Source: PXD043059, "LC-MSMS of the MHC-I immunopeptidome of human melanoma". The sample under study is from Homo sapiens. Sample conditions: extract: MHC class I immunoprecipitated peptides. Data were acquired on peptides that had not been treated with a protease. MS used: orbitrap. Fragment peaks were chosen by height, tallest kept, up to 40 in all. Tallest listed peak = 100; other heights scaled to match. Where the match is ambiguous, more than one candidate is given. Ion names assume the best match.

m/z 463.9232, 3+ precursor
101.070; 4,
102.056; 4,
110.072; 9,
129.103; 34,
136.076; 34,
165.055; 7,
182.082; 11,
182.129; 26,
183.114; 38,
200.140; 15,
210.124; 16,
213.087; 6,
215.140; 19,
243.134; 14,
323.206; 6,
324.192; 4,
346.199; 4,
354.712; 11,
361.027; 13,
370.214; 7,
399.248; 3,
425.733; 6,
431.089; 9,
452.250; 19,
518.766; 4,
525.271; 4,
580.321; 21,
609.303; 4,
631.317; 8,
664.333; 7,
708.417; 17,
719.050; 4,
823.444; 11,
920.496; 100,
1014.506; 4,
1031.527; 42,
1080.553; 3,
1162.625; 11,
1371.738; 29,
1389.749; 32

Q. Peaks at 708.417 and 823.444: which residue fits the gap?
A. Measured gap 115.027 versus residue mass 115.027: a match to aspartate (D).

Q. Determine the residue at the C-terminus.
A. Y (tyrosine).

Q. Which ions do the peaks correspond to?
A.
mz,ion
182.082,y1 +Y
580.321,y4 +NRK
708.417,y5 +K
354.712,y5^2+
823.444,y6 +D
920.496,y7 +P
525.271,y8^2+ +E
1162.625,y9 +I
346.199,y5-17^2+
1031.527,y8-18
210.124,b2-18
323.206,b3-18
324.192,b3-17
452.250,b4-18
664.333,b6-18
101.070,a1
200.140,a2
1389.749,precursor
213.087,int(PD)
215.140,int(IE-28)
243.134,int(IE)
399.248,int(KNR)
102.056,Imm-E
136.076,Imm-Y

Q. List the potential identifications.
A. QVIEPDKNRKY (99%)

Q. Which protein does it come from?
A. Zinc finger CCCH domain-containing protein 7A (ZC3H7A, Q8IWR0), residues 720 to 730.

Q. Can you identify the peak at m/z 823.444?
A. mz=823.444; ion=y6; description=the last 6 residues (DKNRKY), charge 1+